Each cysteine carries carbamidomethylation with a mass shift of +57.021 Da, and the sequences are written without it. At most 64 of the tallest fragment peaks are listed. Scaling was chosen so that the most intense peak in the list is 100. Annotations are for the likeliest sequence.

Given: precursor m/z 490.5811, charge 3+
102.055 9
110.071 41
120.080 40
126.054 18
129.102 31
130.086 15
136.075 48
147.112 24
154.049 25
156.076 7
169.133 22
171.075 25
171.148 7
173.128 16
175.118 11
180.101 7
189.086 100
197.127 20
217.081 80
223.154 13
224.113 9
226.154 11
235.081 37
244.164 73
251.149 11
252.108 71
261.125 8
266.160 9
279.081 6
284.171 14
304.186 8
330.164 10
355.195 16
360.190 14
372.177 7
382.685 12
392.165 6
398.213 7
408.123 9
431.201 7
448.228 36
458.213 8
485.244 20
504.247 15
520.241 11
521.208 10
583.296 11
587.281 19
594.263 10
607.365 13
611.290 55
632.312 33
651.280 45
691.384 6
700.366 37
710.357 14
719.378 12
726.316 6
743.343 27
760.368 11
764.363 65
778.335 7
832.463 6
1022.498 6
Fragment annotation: 147.112 -> y_1 +K; 284.171 -> y_2 +H; 398.213 -> y_3 +N; 485.244 -> y_4 +S; 632.312 -> y_5 +F; 760.368 -> y_6 +Q; 1022.498 -> y_8 +YV; 252.108 -> b_2 +NH; 448.228 -> b_4 +PV; 611.290 -> b_5 +Y; 710.357 -> b_6 +V; 129.102 -> y_1-H2O; 130.086 -> y_1-NH3; 266.160 -> y_2-H2O; 743.343 -> y_6-NH3; 372.177 -> y_6-NH3^2; 235.081 -> b_2-NH3; 431.201 -> b_4-NH3; 594.263 -> b_5-NH3; 224.113 -> a_2; 583.296 -> a_5; 360.190 -> internal PVY; 110.071 -> immonium H; 120.080 -> immonium F; 136.075 -> immonium Y
Top hit: NHPVYVQFSNHK (0.99)
Elemental formula: C67H96N20O18; Bonds covered: 9 of 11; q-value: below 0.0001; Protein match: Polypyrimidine tract-binding protein 1 (PTBP1, A0A671UKX6); Precursor neutral mass: 1468.721 Da

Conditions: Organism(s): Sparus aurata. Sample details: material: skin mucus; treatment: hypoxia. The protease used was trypsin. Spectra from Q Exactive.